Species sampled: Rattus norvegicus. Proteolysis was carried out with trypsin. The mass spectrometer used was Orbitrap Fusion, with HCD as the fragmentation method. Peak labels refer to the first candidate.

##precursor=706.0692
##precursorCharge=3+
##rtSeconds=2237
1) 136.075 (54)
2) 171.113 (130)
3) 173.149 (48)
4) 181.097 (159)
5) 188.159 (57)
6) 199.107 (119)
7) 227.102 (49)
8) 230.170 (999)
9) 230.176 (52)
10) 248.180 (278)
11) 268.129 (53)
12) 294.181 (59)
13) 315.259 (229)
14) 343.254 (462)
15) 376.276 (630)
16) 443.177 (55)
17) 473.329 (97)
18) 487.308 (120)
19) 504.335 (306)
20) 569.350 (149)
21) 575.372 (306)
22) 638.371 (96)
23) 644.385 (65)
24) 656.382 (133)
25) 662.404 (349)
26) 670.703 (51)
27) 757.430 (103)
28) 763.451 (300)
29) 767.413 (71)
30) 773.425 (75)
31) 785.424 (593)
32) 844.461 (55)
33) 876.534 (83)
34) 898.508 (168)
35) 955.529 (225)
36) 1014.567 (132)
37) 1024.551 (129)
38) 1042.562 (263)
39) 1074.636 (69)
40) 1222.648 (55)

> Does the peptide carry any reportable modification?
Yes. Mods: a TMT 6/10/11-plex tag on the N-terminus and a TMT 6/10/11-plex tag on K16.

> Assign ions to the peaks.
171.113 internal LG | 181.097 internal PT-H2O | 199.107 internal PT | 227.102 internal PE | 230.170 whole tag | 315.259 a1 | 343.254 b1 | 376.276 y1 | 443.177 internal PESE | 487.308 y2-NH3 | 504.335 y2 | 569.350 b3 | 575.372 y3 | 638.371 b4-H2O | 656.382 b4 | 662.404 y4 | 757.430 a5 | 763.451 y5 | 767.413 b5-H2O | 785.424 b5 | 876.534 y6 | 898.508 b6 | 955.529 b7 | 1014.567 a8 | 1024.551 b8-H2O | 1042.562 b8 | 1074.636 y8 | 1222.648 b10-H2O

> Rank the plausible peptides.
[TMT6plex]-IPESELGSPTLTSAQK[TMT6plex]
Certainty: 99%